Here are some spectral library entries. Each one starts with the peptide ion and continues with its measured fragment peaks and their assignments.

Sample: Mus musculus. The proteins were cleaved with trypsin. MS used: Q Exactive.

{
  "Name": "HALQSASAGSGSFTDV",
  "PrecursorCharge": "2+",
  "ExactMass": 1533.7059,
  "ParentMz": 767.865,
  "peak_list": [[110.072, 289, "imm(H)"], [118.088, 91, "y1"], [120.073, 47], [120.082, 999, "imm(F)"], [129.068, 49, "int AG"], [145.062, 58, "int GS"], [171.078, 70], [181.110, 90, "a2"], [187.109, 128], [189.089, 135, "int TD-28"], [189.104, 44], [207.114, 89, "int SF-28"], [209.105, 490, "b2"], [215.105, 61, "y2-18"], [217.083, 573, "int TD"], [221.130, 65, "int FT-28"], [231.116, 61, "int FT-18"], [233.115, 318, "y2"], [235.110, 74, "int SF"], [249.125, 105, "int FT"], [274.120, 70], [304.179, 200, "b3-18"], [318.147, 57, "int SFT-18"], [322.190, 158, "b3"], [334.163, 198, "y3"], [336.159, 61, "int SFT"], [339.176, 53], [346.143, 115, "int FTD-18"], [364.152, 90, "int FTD"], [374.694, 82, "b8-18(2+)"], [412.210, 92, "b9(2+)"], [429.177, 51], [446.719, 48, "b10-18(2+)"], [450.249, 252, "b4"], [463.219, 66, "y4-18"], [475.233, 132, "b11-18(2+)"], [481.234, 71, "y4"], [490.197, 61], [509.740, 164], [518.747, 141, "b12-18(2+)"], [519.264, 83, "b5-18"], [527.751, 53, "b12(2+)"], [537.280, 94, "b5"], [580.321, 74, "a6"], [590.311, 140, "b6-18"], [592.281, 45, "b13-18(2+)"], [608.322, 350, "b6"], [616.243, 44], [642.811, 62, "b14-18(2+)"], [651.808, 62, "b14(2+)"], [677.340, 163, "b7-18"], [695.353, 243, "b7"], [738.399, 44], [748.377, 176, "b8-18"], [823.411, 191, "b9"], [840.376, 53, "y9"], [892.426, 94, "b10-18"], [910.440, 169, "b10"], [949.449, 90, "b11-18"], [967.465, 168, "b11"], [1036.486, 326, "b12-18"], [1054.495, 276, "b12"], [1183.551, 106, "b13-18"], [1201.574, 130, "b13"]]
}
Probability: 0.99